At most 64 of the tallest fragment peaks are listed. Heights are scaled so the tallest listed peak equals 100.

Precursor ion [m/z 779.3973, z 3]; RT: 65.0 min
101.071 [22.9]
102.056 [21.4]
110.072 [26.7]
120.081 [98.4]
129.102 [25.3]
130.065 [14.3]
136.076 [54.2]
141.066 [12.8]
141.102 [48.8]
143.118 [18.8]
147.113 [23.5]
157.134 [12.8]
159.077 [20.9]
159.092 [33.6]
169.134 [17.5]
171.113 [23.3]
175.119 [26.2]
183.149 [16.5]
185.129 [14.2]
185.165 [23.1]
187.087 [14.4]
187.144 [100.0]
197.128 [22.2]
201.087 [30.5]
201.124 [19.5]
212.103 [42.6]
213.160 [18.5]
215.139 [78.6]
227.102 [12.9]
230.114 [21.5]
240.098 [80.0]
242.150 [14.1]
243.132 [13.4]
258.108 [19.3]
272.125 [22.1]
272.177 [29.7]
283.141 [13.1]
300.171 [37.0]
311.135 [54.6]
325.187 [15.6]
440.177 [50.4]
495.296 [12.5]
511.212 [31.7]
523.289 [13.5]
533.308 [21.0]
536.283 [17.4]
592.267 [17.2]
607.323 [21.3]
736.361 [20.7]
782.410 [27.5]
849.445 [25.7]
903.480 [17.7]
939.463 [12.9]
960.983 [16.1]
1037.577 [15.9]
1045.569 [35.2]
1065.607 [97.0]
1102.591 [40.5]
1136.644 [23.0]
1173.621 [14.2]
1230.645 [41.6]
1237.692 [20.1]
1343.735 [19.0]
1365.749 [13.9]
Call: E[Carbamidomethyl]AAEAIEAEGATAPLTELLHSR - very low
Annotated peaks:
m/z 102.056: Imm-E
m/z 110.072: Imm-H
m/z 159.077: a1
m/z 175.119: y1
m/z 230.114: a2
m/z 240.098: b2-H2O
m/z 258.108: b2
m/z 272.125: int. AAE
m/z 311.135: b3-H2O
m/z 440.177: b4-H2O
m/z 511.212: b5-H2O
m/z 533.308: y9++
m/z 1065.607: y9
m/z 1136.644: y10
m/z 1237.692: y11
m/z 1365.749: y13

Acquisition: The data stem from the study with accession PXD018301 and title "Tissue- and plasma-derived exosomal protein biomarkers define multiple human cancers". The study's record names Homo sapiens and Mus musculus. Recorded for this sample: strain: 4T1 (breast cancer cell line); material: exosomes from cell culture supernatant; extract: sequential ultracentrifugation, tryptic digest. The sample was digested using trypsin. Tandem mass spectra were obtained by HCD.